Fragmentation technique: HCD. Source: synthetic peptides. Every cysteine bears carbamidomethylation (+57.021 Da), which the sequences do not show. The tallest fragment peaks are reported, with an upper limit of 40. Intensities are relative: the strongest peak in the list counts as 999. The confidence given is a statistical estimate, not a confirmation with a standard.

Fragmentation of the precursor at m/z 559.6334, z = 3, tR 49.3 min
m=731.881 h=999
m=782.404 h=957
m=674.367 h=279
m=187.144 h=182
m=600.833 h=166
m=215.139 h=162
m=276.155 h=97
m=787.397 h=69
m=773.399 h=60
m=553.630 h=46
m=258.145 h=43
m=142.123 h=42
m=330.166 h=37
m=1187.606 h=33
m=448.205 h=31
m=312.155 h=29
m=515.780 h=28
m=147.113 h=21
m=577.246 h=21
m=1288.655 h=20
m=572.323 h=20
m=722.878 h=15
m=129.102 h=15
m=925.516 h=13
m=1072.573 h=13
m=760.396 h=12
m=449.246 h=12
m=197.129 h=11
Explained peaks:
129.102	y1-18
147.113	y1
187.144	a2
197.129	b2-18
215.139	b2
258.145	y2-18
276.155	y2
312.155	b3-18
330.166	b3
448.205	y4
515.780	y9^2
553.630	parent-18^3
572.323	y10^2
577.246	y5
600.833	y11^2
674.367	y12^2
722.878	y13-18^2
731.881	y13^2
773.399	y14-18^2
782.404	y14^2
Shortlist:
- ITDFGLARLLEGDEK | confident, 99%
Precursor mass error: +0.2 ppm; Share of listed intensity explained: 94%; Residues whose order the peaks leave open: A7-L10, G12-D13